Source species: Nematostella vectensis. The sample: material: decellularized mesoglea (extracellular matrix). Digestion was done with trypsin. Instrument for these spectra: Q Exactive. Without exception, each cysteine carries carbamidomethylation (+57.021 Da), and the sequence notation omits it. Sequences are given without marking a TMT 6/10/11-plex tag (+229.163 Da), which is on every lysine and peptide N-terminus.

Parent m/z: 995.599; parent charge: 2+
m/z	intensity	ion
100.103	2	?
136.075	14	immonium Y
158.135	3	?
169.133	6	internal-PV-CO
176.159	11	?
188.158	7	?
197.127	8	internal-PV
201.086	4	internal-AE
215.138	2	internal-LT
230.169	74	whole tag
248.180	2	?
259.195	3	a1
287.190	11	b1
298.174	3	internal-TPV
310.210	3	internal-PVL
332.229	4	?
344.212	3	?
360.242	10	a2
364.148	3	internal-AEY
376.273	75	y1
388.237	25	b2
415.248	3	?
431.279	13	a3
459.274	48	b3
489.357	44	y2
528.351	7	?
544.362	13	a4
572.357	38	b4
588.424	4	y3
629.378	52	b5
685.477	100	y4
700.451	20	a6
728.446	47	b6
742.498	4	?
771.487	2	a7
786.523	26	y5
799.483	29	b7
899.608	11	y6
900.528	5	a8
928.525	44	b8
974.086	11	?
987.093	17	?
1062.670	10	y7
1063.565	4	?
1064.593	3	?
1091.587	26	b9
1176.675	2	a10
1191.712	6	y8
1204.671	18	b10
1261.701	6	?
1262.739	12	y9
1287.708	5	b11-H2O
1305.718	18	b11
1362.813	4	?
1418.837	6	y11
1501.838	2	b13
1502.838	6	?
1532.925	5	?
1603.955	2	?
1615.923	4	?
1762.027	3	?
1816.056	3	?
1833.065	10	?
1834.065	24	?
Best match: GTALGVAEYLTPVLK
Confidence: very strong, 99%
Modified residues: only the fixed ones | Monoisotopic mass: 1989.1916 Da | Matched intensity: 85% | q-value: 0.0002 | Organism: Nematostella vectensis